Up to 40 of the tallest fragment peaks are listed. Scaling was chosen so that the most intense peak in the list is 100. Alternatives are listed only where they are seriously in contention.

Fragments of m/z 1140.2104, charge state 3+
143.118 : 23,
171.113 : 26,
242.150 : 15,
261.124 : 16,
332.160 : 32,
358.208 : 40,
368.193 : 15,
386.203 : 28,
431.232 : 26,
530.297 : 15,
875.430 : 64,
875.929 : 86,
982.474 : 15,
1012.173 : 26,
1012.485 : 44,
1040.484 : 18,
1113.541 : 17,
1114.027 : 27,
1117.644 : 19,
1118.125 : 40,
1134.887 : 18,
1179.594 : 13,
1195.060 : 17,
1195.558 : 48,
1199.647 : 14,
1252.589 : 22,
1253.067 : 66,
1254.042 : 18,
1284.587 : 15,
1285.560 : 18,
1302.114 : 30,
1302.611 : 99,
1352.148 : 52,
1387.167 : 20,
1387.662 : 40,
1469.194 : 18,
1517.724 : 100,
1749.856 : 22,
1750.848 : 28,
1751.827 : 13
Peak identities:
mz,ion
1179.594,y9
1749.856,y15
875.430,y15++
982.474,y17++ +VD
1113.541,y19++ +FD
1195.060,y20++ +Y
1252.589,y21++ +D
1302.114,y22++ +V
1387.167,y24++ +AV
171.113,b2 +GL
242.150,b3 +A
386.203,b5 +GS
368.193,b5-H2O
143.118,a2
358.208,a5
332.160,int(PYA)
431.232,int(PYAV)
530.297,int(PYAVV)
875.929,y15++ M+1
1387.662,y24++ M+1
1750.848,y15 M+1
Top hit: GLAGSPYAVVDYFDVDPDLASSPEKRMDEFK
Certainty: very likely, 90%
Lower-ranked matches: none
Mass error: +0.6 ppm
Explained intensity: 47%
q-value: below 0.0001
Protein: Alpha amylase catalytic region (Amuc_1637, B2UM13)
Residues: 65-95
Taxon: Akkermansia muciniphila
Precursor neutral mass: 3417.609 Da

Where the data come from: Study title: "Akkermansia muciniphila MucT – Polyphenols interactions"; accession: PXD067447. organism=Akkermansia muciniphila ATCC BAA-835. Sample details: strain: MucT (ATCC BAA-835); material: cells; medium: basal medium; treatment: vehicle control; time: 12 h. The digestion used trypsin. The instrument in this experiment was Orbitrap Exploris 480; ions were fragmented by HCD.